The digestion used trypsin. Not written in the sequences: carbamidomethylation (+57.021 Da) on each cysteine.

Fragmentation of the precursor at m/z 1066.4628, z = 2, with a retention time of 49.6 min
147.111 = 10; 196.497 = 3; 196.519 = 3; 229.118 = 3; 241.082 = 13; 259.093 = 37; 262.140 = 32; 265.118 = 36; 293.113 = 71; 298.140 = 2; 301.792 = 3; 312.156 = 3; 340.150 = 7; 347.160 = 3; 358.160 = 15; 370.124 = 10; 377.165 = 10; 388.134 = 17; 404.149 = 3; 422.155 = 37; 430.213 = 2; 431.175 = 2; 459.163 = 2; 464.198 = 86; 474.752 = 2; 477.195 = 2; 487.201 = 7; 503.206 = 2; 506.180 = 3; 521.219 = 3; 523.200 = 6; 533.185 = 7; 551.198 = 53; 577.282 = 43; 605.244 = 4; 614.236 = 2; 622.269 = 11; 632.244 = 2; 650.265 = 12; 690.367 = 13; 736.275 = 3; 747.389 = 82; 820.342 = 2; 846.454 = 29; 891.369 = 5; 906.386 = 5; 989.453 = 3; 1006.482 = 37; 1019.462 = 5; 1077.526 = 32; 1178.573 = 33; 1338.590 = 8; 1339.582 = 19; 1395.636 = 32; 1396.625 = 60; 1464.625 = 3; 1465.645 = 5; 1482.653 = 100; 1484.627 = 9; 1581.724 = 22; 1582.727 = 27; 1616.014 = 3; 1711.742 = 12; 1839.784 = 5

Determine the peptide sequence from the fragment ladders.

From precursor m/z 1066.4628 and charge 2+, the neutral mass comes to 2130.911 Da.

Reading from the C-terminal end, the y series starts at water plus a proton (19.018):
y1 147.111: +128.093 = K
y2 262.140: +115.029 = D
y3 377.165: +115.025 = D
y4 464.198: +87.033 = S
y5 577.282: +113.084 = L/I
y6 690.367: +113.085 = L/I
y7 747.389: +57.022 = G
y8 846.454: +99.065 = V
y9 1006.482: +160.028 = C(+57.02)
y10 1077.526: +71.044 = A
y11 1178.573: +101.047 = T
y12 1338.590: +160.017 = C(+57.02)
y14 1482.653: +144.063 = possibly G + S (order not shown)
y15 1581.724: +99.071 = V
Last y -> MH+ (whole peptide): 550.19 = an unassigned stretch

The b series goes from the N-terminus, and its starting value is a proton (1.007):
b2 293.113: +292.106 = possibly E + Y (order not shown)
b3 422.155: +129.042 = E
b4 551.198: +129.043 = E
b5 650.265: +99.067 = V

Putting the steps together: <gap 292.106>EEV<gap 144.063>CTACVGLLSDDK. This is not a full sequence. I and L are not distinguished.

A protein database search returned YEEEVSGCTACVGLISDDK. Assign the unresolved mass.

YE accounts for the 292.106 gap (calc. 292.106).
SG accounts for the 144.063 gap (calc. 144.053).
Total: 2130.909 Da calculated, 2130.911 Da from the precursor.

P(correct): 0.99
Peak annotations: 147.111 y1; 262.140 y2; 377.165 y3; 464.198 y4; 577.282 y5; 690.367 y6; 747.389 y7; 846.454 y8; 1006.482 y9; 1077.526 y10; 1178.573 y11; 1338.590 y12; 1395.636 y13; 1482.653 y14; 1581.724 y15; 293.113 b2; 422.155 b3; 551.198 b4; 650.265 b5; 989.453 y9-NH3; 1465.645 y14-NH3; 404.149 b3-H2O; 533.185 b4-H2O; 265.118 a2; 523.200 a4; 622.269 a5; 229.118 internal EV; 241.082 internal EE-H2O; 259.093 internal EE; 340.150 internal EEV-H2O; 358.160 internal EEV; 370.124 internal EEE-H2O; 388.134 internal EEE; 430.213 internal CVGL; 431.175 internal ISDD; 487.201 internal EEEV; 1582.727 y15+i